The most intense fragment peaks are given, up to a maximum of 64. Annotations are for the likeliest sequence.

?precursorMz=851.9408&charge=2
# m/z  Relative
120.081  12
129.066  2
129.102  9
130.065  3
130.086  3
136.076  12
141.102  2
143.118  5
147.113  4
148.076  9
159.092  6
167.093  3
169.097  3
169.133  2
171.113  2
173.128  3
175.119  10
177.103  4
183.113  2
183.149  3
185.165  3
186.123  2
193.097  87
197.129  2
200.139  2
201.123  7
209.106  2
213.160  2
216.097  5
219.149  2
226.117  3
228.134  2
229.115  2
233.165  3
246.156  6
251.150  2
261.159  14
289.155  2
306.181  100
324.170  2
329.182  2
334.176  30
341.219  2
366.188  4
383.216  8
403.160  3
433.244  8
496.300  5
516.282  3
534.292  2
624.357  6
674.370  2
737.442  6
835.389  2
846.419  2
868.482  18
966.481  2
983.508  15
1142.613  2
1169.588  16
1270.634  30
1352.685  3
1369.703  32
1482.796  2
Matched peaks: 136.076 Y immonium, 159.092 W immonium, 173.128 int(VT-CO), 175.119 y_1, 183.113 int(VT-H2O), 185.165 int(IV-CO), 193.097 a_1, 201.123 int(VT), 213.160 int(IV), 246.156 y_2, 251.150 int(IH), 306.181 a_2, 334.176 b_2, 366.188 y_3-NH3, 383.216 y_3, 403.160 int(TWD), 433.244 b_3, 496.300 y_4, 516.282 b_4-H2O, 534.292 b_4, 624.357 y_5, 737.442 y_6, 868.482 y_7, 966.481 y_8-NH3, 983.508 y_8, 1169.588 y_9, 1270.634 y_10, 1352.685 y_11-NH3, 1369.703 y_11, 1482.796 y_12
Candidate: [+57.0215]-YIVTWDMLQIHAR
How sure: fairly high, 85%
Other contenders: other (very low, 15%)
Modified residues: carbamidomethylation on the N-terminus | Formula: C78H119N21O20S | Precursor error: +0.6 ppm | Share of listed intensity explained: 78% | Backbone bonds with an ion: 12 of 12 | Source protein: Xanthine-guanine phosphoribosyltransferase (gpt, P0A9M6) | Taxon: Escherichia coli

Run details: The material is from Escherichia coli. Digestion: trypsin. The measurements used Q Exactive as the mass spectrometer and HCD for fragmentation.